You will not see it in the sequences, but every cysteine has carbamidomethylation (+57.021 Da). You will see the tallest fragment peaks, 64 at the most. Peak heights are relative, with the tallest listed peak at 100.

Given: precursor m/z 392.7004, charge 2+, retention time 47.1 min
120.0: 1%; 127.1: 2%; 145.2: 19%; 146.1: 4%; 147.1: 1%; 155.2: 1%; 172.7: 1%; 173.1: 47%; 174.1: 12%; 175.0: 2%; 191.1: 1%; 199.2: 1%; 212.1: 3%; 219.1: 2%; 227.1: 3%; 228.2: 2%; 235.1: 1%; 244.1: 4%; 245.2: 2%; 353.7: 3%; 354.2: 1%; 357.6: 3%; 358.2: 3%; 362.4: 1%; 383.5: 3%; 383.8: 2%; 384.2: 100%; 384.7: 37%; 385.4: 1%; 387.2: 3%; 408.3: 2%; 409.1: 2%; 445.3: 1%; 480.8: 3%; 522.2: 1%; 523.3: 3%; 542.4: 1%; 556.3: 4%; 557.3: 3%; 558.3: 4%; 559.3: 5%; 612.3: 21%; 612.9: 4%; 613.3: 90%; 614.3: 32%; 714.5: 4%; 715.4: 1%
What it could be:
1) ATGFNFK [85%]
Chemical formula: C37H53N9O10 | Monoisotopic mass: 783.3915 Da | Mass error: -6.7 ppm | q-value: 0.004 | Organism: Prymnesium parvum | Neutral mass: 783.386 Da | Order not fixed by the main ion series: A1-T2, G3-F4, N5-K7
Peaks accounted for: a2 (145.2); b2 (173.1); b3-H2O (212.1); y3 (408.3); y5 (612.3)

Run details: Biological source: Prymnesium parvum. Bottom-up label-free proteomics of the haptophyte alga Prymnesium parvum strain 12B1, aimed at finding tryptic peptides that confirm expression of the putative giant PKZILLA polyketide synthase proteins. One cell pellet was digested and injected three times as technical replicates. Experimental condition: strain: 12B1; material: lyophilized cell pellet; extract: tryptic peptides (urea/SDS lysate). Cleaved with trypsin. The peptide ions were fragmented by CID; the mass spectrometer was Orbitrap Fusion. Fragment masses are of low resolution, good to about 0.5 m/z.